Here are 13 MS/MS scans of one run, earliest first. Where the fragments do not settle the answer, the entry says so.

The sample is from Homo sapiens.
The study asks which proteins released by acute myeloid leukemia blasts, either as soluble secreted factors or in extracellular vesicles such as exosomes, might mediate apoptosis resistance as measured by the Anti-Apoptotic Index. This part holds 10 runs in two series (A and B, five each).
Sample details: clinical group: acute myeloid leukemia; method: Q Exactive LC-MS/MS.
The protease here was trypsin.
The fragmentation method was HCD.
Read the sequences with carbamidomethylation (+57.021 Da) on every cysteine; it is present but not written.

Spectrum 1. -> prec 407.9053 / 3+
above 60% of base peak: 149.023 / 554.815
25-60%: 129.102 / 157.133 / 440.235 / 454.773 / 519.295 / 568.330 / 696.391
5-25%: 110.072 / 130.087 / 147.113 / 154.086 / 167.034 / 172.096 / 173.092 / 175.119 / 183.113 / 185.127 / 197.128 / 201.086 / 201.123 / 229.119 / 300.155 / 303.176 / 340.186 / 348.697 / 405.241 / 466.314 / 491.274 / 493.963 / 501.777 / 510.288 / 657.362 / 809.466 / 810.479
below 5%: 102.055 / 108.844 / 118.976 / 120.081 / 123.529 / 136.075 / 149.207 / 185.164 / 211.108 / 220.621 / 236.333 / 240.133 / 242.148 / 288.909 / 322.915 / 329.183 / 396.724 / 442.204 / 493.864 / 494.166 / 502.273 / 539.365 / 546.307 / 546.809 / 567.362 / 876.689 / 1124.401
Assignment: LAEVIQKHQR
Assignment confidence: very high
Molecular formula: C53H92N18O15
Precursor error: -4.0 ppm
Explained intensity: 59%
Order not fixed by the main ion series: none
Fragment assignments:
175.119	y1
303.176	y2
440.235	y3
220.621	y3 2+
568.330	y4
696.391	y5
348.697	y5 2+
809.466	y6
405.241	y6 2+
454.773	y7 2+
519.295	y8 2+
554.815	y9 2+
185.127	b2
340.186	y5-NH3 2+
396.724	y6-NH3 2+
510.288	y8-H2O 2+
546.307	y9-NH3 2+
157.133	a2
173.092	internal AE-CO
201.086	internal AE
201.123	internal EV-CO
211.108	internal EV-H2O
229.119	internal EV
242.148	internal IQ
300.155	internal AEV
102.055	imm. E
110.072	imm. H
546.809	y9-NH3 2+ isotope

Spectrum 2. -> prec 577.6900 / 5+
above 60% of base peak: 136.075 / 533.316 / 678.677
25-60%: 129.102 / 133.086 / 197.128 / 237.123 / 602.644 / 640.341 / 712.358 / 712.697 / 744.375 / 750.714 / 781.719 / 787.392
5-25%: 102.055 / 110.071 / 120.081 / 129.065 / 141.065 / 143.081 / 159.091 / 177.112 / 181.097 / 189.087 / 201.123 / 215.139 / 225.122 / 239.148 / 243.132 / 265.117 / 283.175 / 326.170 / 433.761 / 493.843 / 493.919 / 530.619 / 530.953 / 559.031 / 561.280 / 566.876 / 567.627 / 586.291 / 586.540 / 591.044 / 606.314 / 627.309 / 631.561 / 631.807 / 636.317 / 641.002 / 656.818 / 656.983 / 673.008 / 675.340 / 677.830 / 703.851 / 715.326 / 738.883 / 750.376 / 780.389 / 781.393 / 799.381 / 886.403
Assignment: ELTYQNTDLSEIKEEEQVKSTDRK picked at isotope +1
Assignment confidence: high
Molecular formula: C121H199N33O48
Explained intensity: 37%
Order not fixed by the main ion series: E1-L2, T3-Q5, S10-E11, K13-K19, S20-K24
Fragment assignments:
606.314	y5
738.883	y12 2+
530.619	y13 3+
602.644	y15 3+
640.341	y16 3+
678.677	y17 3+
712.358	y18 3+
750.376	y19 3+
243.132	b2
129.102	y1-H2O
225.122	b2-H2O
326.170	b3-H2O
102.055	a1
215.139	a2
136.075	imm. Y
530.953	y13 3+ isotope
712.697	y18 3+ isotope
750.714	y19 3+ isotope

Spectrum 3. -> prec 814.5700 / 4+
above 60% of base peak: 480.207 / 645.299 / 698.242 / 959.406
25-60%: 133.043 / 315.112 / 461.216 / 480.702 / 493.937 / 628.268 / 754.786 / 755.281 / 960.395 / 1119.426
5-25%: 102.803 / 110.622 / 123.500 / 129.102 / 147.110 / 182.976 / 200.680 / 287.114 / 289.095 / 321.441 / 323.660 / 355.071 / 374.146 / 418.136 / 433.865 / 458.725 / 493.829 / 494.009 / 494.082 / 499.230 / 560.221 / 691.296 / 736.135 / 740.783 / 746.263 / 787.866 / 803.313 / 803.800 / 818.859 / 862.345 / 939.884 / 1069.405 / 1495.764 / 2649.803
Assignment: CNVCECHSGYQLPLCQECPGCPSPCGK picked at isotope +1
Assignment confidence: low
Other contenders: CNVCECHSGYQLPLCQ(+0.98)ECPGCPSPCGK (very low)
Deamidation and a 13C precursor both add about 1 Da.
Fragment assignments for the first candidate:
461.216	y4
645.299	y6
862.345	y8
959.406	y9
480.207	y9 2+
1119.426	y10
560.221	y10 2+
374.146	b3
698.242	b11 2+
754.786	b12 2+
803.313	b13 2+
939.884	b15 2+
129.102	y1-H2O
628.268	y6-NH3
746.263	b12-NH3 2+
133.043	a1
289.095	internal CQ
315.112	internal CPG
418.136	internal CQE
499.230	internal PLCQ
755.281	b12 2+ isotope

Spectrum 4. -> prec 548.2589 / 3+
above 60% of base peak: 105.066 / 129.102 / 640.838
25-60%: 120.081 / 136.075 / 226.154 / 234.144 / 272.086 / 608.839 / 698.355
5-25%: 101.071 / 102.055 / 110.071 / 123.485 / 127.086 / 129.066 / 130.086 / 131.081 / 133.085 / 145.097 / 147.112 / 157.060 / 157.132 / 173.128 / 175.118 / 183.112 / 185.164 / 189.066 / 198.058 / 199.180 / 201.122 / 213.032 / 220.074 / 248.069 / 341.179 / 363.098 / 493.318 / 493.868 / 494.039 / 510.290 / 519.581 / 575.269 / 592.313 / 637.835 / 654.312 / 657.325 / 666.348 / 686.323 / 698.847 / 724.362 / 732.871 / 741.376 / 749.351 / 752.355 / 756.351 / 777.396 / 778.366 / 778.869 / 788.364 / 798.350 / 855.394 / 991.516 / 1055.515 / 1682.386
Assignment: SCDPKGPLMM(+15.99)YISK
Assignment confidence: very high
Molecular formula: C70H115N17O22S3
Precursor error: -1.0 ppm
Explained intensity: 49%
Order not fixed by the main ion series: G6-L8, Y11-I12
Fragment assignments:
147.112	y1
234.144	y2
510.290	y4
657.325	y5
788.364	y6
1055.515	y9
592.313	y10 2+
640.838	y11 2+
698.355	y12 2+
778.366	y13 2+
248.069	b2
363.098	b3
855.394	b8
129.102	y1-H2O
130.086	y1-NH3
724.362	y6-CH4SO
608.839	y11-CH4SO 2+
666.348	y12-CH4SO 2+
220.074	a2
341.179	internal DPK
136.075	imm. Y

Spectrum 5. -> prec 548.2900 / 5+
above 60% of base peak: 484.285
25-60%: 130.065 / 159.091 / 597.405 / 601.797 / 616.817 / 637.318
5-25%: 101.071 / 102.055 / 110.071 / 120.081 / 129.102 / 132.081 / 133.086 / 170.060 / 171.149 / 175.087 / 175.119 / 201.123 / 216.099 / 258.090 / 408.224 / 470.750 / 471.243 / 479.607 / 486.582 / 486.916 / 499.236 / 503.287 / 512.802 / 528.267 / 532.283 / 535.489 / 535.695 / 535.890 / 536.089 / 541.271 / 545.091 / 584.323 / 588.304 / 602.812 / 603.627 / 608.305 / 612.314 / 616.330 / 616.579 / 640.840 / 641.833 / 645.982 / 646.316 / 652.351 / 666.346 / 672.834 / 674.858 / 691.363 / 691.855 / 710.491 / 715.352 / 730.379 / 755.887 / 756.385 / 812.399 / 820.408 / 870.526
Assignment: M(+15.99)KFTRPLFKDLAAFDKSHDQAVR
Assignment confidence: high
Molecular formula: C123H193N35O34S
Precursor error: -1.2 ppm
Explained intensity: 21%
Order not fixed by the main ion series: M1-D10, S17-H18, D19-V22
Fragment assignments:
175.119	y1
588.304	y5
812.399	y7
470.750	y8 2+
528.267	y9 2+
601.797	y10 2+
637.318	y11 2+
672.834	y12 2+
486.582	y13 3+
640.840	b10 2+
535.489	precursor-CH4SO 5+
101.071	imm. Q
110.071	imm. H
120.081	imm. F
486.916	y13 3+ isotope
535.695	precursor-CH4SO 5+ isotope

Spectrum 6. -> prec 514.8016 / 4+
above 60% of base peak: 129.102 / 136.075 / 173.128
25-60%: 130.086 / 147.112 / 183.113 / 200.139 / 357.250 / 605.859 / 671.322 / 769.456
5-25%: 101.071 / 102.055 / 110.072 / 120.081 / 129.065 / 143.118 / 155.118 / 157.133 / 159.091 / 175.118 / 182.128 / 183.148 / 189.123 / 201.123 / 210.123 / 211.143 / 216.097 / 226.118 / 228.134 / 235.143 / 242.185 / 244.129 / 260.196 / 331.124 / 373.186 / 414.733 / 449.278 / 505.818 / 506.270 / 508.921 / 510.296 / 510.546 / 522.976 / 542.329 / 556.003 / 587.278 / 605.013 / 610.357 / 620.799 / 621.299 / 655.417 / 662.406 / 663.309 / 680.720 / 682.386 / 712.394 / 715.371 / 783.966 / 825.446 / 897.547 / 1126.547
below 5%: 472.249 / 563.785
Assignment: QVYVDKLAELKNLGQPIK
Assignment confidence: very high
Molecular formula: C94H158N24O27
Precursor error: +2.2 ppm
Explained intensity: 61%
Order not fixed by the main ion series: Q1-V2, D5-K6, A8-E9, G14-Q15
Fragment assignments:
147.112	y1
260.196	y2
357.250	y3
542.329	y5
655.417	y6
769.456	y7
897.547	y8
449.278	y8 2+
505.818	y9 2+
605.859	y11 2+
662.406	y12 2+
783.966	y14 2+
522.976	y14 3+
556.003	y15 3+
610.357	y16 3+
228.134	b2
129.102	y1-H2O
130.086	y1-NH3
242.185	y2-H2O
210.123	b2-H2O
373.186	b3-H2O
472.249	b4-H2O
587.278	b5-H2O
715.371	b6-H2O
414.733	b7-H2O 2+
101.071	a1
200.139	a2
510.296	precursor-H2O 4+
510.546	precursor-NH3 4+
183.148	internal PI-CO
211.143	internal PI
226.118	internal QP
244.129	internal DK
102.055	imm. E
136.075	imm. Y

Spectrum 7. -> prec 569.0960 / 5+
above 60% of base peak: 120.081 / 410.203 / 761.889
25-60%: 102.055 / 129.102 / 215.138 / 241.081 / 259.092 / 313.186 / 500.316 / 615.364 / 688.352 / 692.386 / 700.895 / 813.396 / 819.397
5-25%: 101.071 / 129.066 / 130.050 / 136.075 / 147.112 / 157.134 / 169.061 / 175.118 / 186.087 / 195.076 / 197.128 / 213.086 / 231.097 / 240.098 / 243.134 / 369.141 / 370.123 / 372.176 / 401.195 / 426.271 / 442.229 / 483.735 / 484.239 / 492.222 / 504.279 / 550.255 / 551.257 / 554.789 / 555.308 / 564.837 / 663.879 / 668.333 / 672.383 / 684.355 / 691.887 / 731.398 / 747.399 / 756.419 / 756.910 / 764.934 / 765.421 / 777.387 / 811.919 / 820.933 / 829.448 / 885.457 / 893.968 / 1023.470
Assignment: IAQLEEELEEEQGNTELINDRLKK
Assignment confidence: very high
Molecular formula: C120H201N33O46
Precursor error: +1.1 ppm
Explained intensity: 40%
Order not fixed by the main ion series: I1-Q3, L8-E9, E11-Q12, L17-K23
Fragment assignments:
147.112	y1
500.316	y8 2+
564.837	y9 2+
615.364	y10 2+
672.383	y11 2+
700.895	y12 2+
829.448	y14 2+
893.968	y15 2+
313.186	b3
426.271	b4
555.308	b5
684.355	b6
813.396	b7
129.102	y1-H2O
663.879	y11-NH3 2+
691.887	y12-H2O 2+
692.386	y12-NH3 2+
756.419	y13-NH3 2+
820.933	y14-NH3 2+
885.457	y15-NH3 2+
157.134	a2
372.176	internal LEE
442.229	internal AQLE
101.071	imm. Q
102.055	imm. E

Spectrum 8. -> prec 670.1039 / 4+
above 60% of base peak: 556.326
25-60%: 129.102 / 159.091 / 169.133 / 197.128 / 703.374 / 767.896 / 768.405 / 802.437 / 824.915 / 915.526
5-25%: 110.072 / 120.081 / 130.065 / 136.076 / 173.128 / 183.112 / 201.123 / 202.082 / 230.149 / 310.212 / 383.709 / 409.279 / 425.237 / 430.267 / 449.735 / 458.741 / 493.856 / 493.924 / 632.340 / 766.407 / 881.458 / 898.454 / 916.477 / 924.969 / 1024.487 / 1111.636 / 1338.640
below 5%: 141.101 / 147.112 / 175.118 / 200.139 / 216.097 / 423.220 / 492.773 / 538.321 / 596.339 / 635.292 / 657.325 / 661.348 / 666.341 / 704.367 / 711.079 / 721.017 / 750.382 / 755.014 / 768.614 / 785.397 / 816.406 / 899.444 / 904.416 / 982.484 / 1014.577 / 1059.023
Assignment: TKLSPSTNSINPVWKEEPFVFEK
Assignment confidence: high
Molecular formula: C124H189N29O37
Precursor error: +2.5 ppm
Explained intensity: 43%
Order not fixed by the main ion series: T1-K2, L3-S4, P5-N8, P12-V13, W14-K15, P18-V20, F21-E22
Fragment assignments:
147.112	y1
423.220	y3
766.407	y6
383.709	y6 2+
1024.487	y8
1338.640	y10
767.896	y12 2+
824.915	y13 2+
881.458	y14 2+
924.969	y15 2+
230.149	b2
430.267	b4
916.477	b9
458.741	b9 2+
129.102	y1-H2O
130.065	y2-NH3 2+
816.406	y13-NH3 2+
596.339	b6-H2O
898.454	b9-H2O
899.444	b9-NH3
449.735	b9-H2O 2+
661.348	b13-H2O 2+
120.081	imm. F
159.091	imm. W
768.405	y12 2+ isotope

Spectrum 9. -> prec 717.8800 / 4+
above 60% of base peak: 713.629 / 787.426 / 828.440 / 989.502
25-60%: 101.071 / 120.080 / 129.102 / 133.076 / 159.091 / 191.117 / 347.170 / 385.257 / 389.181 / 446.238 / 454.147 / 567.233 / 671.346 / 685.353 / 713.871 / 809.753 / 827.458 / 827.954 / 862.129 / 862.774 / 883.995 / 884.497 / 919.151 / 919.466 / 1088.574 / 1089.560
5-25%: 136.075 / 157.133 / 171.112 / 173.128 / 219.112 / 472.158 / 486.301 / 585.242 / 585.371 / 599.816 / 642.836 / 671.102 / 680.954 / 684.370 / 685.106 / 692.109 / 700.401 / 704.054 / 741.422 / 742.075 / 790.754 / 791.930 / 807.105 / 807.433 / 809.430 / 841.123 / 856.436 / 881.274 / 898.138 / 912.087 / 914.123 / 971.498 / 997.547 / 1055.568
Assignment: IGNTGGM(+15.99)LDNILASKLYRPGSVAYVSR
Assignment confidence: high
Molecular formula: C125H206N36O39S
Precursor error: -1.9 ppm
Explained intensity: 31%
Order not fixed by the main ion series: G6-M7, L8-D9, N10-I11, S14-K15, L16-R27
Fragment assignments:
684.370	y12 2+
791.930	y14 2+
827.458	y15 2+
883.995	y16 2+
997.547	y18 2+
741.422	y20 3+
809.430	y22 3+
828.440	y23 3+
862.129	y24 3+
919.151	y26 3+
171.112	b2
713.629	precursor-NH3 4+
136.075	imm. Y
827.954	y15 2+ isotope
884.497	y16 2+ isotope

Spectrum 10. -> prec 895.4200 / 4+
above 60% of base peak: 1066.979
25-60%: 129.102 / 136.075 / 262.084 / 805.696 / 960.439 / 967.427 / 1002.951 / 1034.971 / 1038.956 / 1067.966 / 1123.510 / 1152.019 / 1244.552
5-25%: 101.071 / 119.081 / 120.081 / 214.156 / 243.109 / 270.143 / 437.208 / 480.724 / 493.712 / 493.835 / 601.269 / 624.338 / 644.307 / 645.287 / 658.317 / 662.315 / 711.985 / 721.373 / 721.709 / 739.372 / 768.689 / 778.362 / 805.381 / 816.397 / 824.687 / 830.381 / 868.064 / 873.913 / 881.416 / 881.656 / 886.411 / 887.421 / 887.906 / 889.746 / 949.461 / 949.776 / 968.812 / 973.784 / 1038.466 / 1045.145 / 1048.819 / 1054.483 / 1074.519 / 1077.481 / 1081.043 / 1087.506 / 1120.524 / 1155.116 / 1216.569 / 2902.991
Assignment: QAFTDVATGSLGQGLGAACGM(+15.99)AYTGKYFDKASYR
Assignment confidence: high
Molecular formula: C156H236N42O51S2
Precursor error: -2.7 ppm
Explained intensity: 51%
Order not fixed by the main ion series: Q1-V6, T8-L11, G12-Q13, G20-F28, K30-R34
Fragment assignments:
624.338	y5
739.372	y6
887.421	y15 2+
967.427	y16 2+
645.287	y16 3+
1002.951	y17 2+
1038.466	y18 2+
1066.979	y19 2+
1123.510	y20 2+
1152.019	y21 2+
1244.552	y23 2+
949.461	y27 3+
662.315	b6
721.373	y6-H2O
1034.971	y19-CH4SO 2+
644.307	b6-H2O
816.397	b8-H2O
960.439	b10-H2O
1074.519	b11-NH3
101.071	a1
243.109	internal GQG
120.081	imm. F
136.075	imm. Y

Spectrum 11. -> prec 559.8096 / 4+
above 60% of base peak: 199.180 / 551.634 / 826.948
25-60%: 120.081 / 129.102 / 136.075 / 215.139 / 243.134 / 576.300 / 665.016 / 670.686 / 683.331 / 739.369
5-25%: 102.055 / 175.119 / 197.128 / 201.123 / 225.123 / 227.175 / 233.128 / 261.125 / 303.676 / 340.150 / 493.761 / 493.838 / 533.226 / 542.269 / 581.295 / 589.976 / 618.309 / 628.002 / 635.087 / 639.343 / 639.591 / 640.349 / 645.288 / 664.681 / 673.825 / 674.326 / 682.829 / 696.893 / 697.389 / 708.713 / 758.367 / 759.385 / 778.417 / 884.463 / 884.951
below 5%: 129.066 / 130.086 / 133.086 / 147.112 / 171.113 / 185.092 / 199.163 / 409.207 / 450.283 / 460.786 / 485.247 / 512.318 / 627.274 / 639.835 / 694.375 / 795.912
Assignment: LLEIDPYLKPYAVDFQRR
Assignment confidence: very high
Molecular formula: C105H162N26O28
Precursor error: +1.8 ppm
Explained intensity: 58%
Order not fixed by the main ion series: E3-I4, P10-D14, F15-R17
Fragment assignments:
175.119	y1
303.676	y4 2+
576.300	y9 2+
640.349	y10 2+
696.893	y11 2+
778.417	y12 2+
826.948	y13 2+
551.634	y13 3+
884.463	y14 2+
589.976	y14 3+
670.686	y16 3+
227.175	b2
199.180	a2
171.113	internal AV
215.139	internal LE-CO
225.123	internal LE-H2O
233.128	internal PY-CO
243.134	internal LE
261.125	internal PY
102.055	imm. E
120.081	imm. F
136.075	imm. Y
697.389	y11 2+ isotope

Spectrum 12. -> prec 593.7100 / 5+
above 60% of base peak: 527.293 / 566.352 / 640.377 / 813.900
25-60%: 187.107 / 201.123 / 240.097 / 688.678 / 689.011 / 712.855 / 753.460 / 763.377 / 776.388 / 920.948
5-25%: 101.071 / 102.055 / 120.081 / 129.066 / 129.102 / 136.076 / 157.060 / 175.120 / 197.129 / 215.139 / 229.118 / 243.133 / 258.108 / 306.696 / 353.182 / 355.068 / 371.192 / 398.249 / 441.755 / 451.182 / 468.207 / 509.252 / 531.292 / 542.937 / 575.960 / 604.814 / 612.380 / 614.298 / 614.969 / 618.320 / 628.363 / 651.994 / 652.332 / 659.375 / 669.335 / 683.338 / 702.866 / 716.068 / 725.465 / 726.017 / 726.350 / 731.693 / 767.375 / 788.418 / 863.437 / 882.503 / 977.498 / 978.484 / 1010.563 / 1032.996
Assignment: RIQEIIEQLDVTTSEYEKEKLNER picked at isotope +1
Assignment confidence: high
Molecular formula: C127H211N35O46
Explained intensity: 67%
Order not fixed by the main ion series: R1-Q3, Y16-K18, L21-E23
Fragment assignments:
175.120	y1
531.292	y4
659.375	y5
788.418	y6
604.814	y9 2+
669.335	y10 2+
712.855	y11 2+
763.377	y12 2+
509.252	y12 3+
813.900	y13 2+
542.937	y13 3+
863.437	y14 2+
575.960	y14 3+
920.948	y15 2+
614.298	y15 3+
977.498	y16 2+
651.994	y16 3+
398.249	b3
527.293	b4
640.377	b5
753.460	b6
882.503	b7
441.755	b7 2+
1010.563	b8
1032.996	y17-NH3 2+
612.380	a5
725.465	a6
201.123	internal VT
215.139	internal EI-CO
229.118	internal LD
240.097	internal QE-H2O
243.133	internal EI
258.108	internal QE
353.182	internal IQE-H2O
371.192	internal IQE
101.071	imm. Q
102.055	imm. E
136.076	imm. Y
652.332	y16 3+ isotope

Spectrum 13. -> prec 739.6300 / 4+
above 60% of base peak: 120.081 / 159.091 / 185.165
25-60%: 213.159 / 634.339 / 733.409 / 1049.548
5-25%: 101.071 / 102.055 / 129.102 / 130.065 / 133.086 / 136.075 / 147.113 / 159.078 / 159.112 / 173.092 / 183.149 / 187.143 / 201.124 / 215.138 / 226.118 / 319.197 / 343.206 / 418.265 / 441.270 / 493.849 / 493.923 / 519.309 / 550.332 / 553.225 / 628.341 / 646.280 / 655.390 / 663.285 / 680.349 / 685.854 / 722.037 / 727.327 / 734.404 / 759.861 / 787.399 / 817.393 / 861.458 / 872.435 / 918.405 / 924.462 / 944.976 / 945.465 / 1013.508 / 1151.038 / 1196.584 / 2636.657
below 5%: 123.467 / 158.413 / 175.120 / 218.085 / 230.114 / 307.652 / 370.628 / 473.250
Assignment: VILDLTPN(+0.98)YRGENSWFSTQVDTVATK
Assignment confidence: very low
Other contenders: VILDLTPNYRGENSWFSTQVDTVATK picked at isotope +1 (very low); VILDLTPNYRGEN(+0.98)SWFSTQVDTVATK (very low)
Fragment assignments for the first candidate:
147.113	y1
319.197	y3
418.265	y4
519.309	y5
634.339	y6
733.409	y7
861.458	y8
1049.548	y10
1151.038	y20 2+
213.159	b2
441.270	b4
787.399	b14 2+
129.102	y1-H2O
201.124	y4-NH3 2+
473.250	y9-NH3 2+
1013.508	b9-NH3
944.976	b16-H2O 2+
945.465	b16-NH3 2+
185.165	a2
173.092	internal AT
187.143	internal LT-CO
215.138	internal LT
230.114	internal TQ
101.071	imm. Q
102.055	imm. E
120.081	imm. F
136.075	imm. Y
159.091	imm. W